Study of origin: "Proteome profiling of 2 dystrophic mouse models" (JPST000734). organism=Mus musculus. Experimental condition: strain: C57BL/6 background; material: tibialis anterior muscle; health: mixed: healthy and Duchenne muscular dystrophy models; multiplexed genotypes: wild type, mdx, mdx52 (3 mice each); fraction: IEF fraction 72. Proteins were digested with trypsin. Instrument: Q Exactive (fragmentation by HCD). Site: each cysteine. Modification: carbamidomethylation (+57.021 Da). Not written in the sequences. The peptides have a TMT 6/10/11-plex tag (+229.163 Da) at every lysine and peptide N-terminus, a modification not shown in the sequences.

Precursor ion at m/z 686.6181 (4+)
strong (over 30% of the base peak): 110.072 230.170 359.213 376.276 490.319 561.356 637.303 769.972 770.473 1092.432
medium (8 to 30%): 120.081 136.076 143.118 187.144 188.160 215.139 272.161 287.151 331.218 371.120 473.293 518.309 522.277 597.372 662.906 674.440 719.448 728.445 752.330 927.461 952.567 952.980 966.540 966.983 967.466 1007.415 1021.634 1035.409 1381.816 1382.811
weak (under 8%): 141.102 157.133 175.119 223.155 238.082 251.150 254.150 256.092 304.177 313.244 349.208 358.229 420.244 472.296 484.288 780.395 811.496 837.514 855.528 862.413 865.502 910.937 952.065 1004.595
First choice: EYDDN[Ammonia-loss]GEGITIFRPLHLANK
Match confidence: 0.70
Runners-up: -
Neutral mass: 2742.443 Da
Fragment ions: cleaved tag at 230.170, imm(H) at 110.072, y3 at 561.356, b8 at 1092.432, y2 at 490.319, b3 at 637.303, y11^2+ M+1 at 770.473, y11^2+ at 769.972, y1 at 376.276, b1 at 359.213, y4 at 674.440, b4 at 752.330, imm(F) at 120.081, b2 at 522.277, b7 at 1035.409, y9^2+ at 662.906, internal-IT-28 at 187.144, y10^2+ at 719.448, y7 at 1021.634, b15^2+ at 966.983, y2-17 at 473.293, imm(Y) at 136.076, internal-TIFR at 518.309, internal-IT at 215.139, a1 at 331.218, a7 at 1007.415, internal-GIT at 272.161, internal-FR at 304.177, y5 at 811.496, internal-GIT-18 at 254.150, internal-LH at 251.150, internal-LH-28 at 223.155